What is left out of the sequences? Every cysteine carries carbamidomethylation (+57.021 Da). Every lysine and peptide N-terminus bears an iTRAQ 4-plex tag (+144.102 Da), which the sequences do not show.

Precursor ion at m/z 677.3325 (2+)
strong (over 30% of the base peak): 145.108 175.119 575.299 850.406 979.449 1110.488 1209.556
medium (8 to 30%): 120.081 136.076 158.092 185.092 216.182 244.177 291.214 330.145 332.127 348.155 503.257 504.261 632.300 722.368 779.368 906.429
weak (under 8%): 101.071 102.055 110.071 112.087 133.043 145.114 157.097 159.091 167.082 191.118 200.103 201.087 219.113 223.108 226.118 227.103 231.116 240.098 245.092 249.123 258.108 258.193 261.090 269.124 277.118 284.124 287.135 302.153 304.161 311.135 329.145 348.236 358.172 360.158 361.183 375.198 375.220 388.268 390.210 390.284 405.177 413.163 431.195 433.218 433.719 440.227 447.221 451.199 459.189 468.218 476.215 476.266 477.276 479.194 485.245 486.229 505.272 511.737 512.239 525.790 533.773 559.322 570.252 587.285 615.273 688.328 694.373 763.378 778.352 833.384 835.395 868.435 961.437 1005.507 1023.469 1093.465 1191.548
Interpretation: VMEAFEQAER - 0.99
PTMs: only the fixed ones
Chemical formula: C55[13C]3H92N15[15N]O19S
Intensity explained: 64%
Bonds covered: 9 of 9
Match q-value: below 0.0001
Observed mass: 1352.650 Da
Ion assignments: 101.071 [imm. Q], 102.055 [imm. E], 112.087 [imm. R-NH3], 120.081 [imm. F], 145.108 [intact tag], 158.092 [y1-NH3], 175.119 [y1], 191.118 [internal AF-CO], 200.103 [internal QA], 201.087 [internal EA], 216.182 [a1], 219.113 [internal AF], 240.098 [internal EQ-H2O], 244.177 [b1], 249.123 [internal FE-CO], 258.108 [internal EQ], 261.090 [internal ME], 277.118 [internal FE], 287.135 [y2-NH3], 304.161 [y2], 311.135 [internal EQA-H2O], 329.145 [internal EQA], 330.145 [internal EAF-H2O], 332.127 [internal MEA], 348.155 [internal EAF], 358.172 [y3-NH3], 375.198 [y3], 375.220 [b2], 405.177 [internal FEQ], 476.215 [internal AFEQ], 476.266 [a3], 479.194 [internal MEAF], 485.245 [y4-H2O], 486.229 [y4-NH3], 503.257 [y4], 504.261 [b3], 575.299 [b4], 615.273 [y5-NH3], 632.300 [y5], 694.373 [a5], 722.368 [b5], 779.368 [y6], 850.406 [y7], 961.437 [y8-H2O], 1093.465 [y9-NH3], 1110.488 [y9]

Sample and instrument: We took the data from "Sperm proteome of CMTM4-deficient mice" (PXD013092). Species of origin: Mus musculus. Conditions of this sample: material: sperm; itraq mix: Cmtm4 knockout and wild type. The peptides come from proteins digested with trypsin. Instrument | Q Exactive.